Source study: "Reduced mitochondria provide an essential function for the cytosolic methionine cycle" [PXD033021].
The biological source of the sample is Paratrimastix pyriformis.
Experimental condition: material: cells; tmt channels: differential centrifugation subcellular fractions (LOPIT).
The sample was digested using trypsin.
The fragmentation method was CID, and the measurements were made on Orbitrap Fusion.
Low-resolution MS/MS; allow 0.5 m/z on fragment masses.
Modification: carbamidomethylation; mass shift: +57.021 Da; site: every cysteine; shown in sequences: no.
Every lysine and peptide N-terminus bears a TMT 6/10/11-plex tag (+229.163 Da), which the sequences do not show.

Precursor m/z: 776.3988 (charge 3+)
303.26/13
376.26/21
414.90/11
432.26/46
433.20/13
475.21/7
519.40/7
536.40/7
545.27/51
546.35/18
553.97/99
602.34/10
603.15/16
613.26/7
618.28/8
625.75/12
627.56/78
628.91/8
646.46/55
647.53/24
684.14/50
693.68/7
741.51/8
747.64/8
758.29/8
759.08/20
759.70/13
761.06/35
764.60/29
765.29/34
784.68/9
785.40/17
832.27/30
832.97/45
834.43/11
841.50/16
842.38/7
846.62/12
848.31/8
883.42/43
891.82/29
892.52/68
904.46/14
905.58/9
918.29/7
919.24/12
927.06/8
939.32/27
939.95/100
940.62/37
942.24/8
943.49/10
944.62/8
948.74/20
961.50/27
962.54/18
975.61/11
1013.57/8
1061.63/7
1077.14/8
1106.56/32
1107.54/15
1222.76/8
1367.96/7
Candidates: {"FDPSIDMAFLDSLTIEQR": 0.99}
Elemental formula: C101[13C]4H164N23[15N]O33S | Monoisotopic mass: 2326.1718 Da | Matched intensity: 51% | Backbone bonds with an ion: 10 of 17 | Protein match: 5'-nucleotidase (PAPYR_6480, A0ABQ8UFC8) | Stretches of unproven order: F1-D6, M7-A8, S12-L13
Identified fragments: y2 at 303.26, y3 at 432.26, y3 isotope at 433.20, b2-NH3 at 475.21, y4 at 545.27, y4 isotope at 546.35, b8++ at 553.97, y10-H2O++ at 602.34, b9-H2O++ at 618.28, b9++ at 627.56, y5 at 646.46, y5 isotope at 647.53, b10++ at 684.14, y13-H2O++ at 761.06, b13++ at 841.50, y7 at 846.62, b14++ at 891.82, b6 at 904.46, b6 isotope at 905.58, y8-H2O at 943.49, b15++ at 948.74, y8 at 961.50, y8 isotope at 962.54, b17++ at 1077.14, b8 at 1106.56, b8 isotope at 1107.54